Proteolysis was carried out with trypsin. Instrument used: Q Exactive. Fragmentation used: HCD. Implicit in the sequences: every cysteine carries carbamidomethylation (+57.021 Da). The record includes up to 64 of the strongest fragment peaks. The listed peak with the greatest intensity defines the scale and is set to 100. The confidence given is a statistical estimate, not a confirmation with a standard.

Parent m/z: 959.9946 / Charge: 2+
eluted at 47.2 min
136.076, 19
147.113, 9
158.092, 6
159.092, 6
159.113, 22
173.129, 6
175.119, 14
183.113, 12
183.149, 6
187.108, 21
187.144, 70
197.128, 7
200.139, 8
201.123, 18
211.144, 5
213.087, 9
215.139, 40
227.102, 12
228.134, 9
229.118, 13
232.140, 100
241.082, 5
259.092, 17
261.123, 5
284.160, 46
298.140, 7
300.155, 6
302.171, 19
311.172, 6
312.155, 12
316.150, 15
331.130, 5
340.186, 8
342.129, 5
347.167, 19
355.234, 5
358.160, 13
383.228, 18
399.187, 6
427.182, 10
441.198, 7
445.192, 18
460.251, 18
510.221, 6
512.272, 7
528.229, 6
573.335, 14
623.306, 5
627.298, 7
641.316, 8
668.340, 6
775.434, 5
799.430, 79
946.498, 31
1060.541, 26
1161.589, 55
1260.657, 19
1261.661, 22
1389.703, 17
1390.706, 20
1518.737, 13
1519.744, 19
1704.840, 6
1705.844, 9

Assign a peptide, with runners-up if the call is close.
TISVEEVTNFPEILDGR (high, 99%)

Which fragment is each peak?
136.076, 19 unknown
147.113, 9 unknown
158.092, 6 y1-NH3
159.092, 6 unknown
159.113, 22 internal SV-CO
173.129, 6 internal IS-CO
175.119, 14 y1
183.113, 12 internal IS-H2O
183.149, 6 unknown
187.108, 21 internal SV
187.144, 70 a2
197.128, 7 b2-H2O
200.139, 8 unknown
201.123, 18 internal IS
211.144, 5 unknown
213.087, 9 unknown
215.139, 40 b2
227.102, 12 internal PE
228.134, 9 unknown
229.118, 13 internal VE
232.140, 100 y2
241.082, 5 internal EE-H2O
259.092, 17 internal EE
261.123, 5 unknown
284.160, 46 b3-H2O
298.140, 7 internal SVE-H2O
300.155, 6 unknown
302.171, 19 b3
311.172, 6 unknown
312.155, 12 unknown
316.150, 15 internal SVE
331.130, 5 unknown
340.186, 8 internal PEI
342.129, 5 unknown
347.167, 19 y3
355.234, 5 unknown
358.160, 13 internal VEE
383.228, 18 b4-H2O
399.187, 6 unknown
427.182, 10 unknown
441.198, 7 unknown
445.192, 18 internal SVEE
460.251, 18 y4
510.221, 6 unknown
512.272, 7 b5-H2O
528.229, 6 unknown
573.335, 14 y5
623.306, 5 unknown
627.298, 7 unknown
641.316, 8 b6-H2O
668.340, 6 unknown
775.434, 5 unknown
799.430, 79 y7
946.498, 31 y8
1060.541, 26 y9
1161.589, 55 y10
1260.657, 19 y11
1261.661, 22 y11 iso1
1389.703, 17 y12
1390.706, 20 y12 iso1
1518.737, 13 y13
1519.744, 19 y13 iso1
1704.840, 6 y15
1705.844, 9 y15 iso1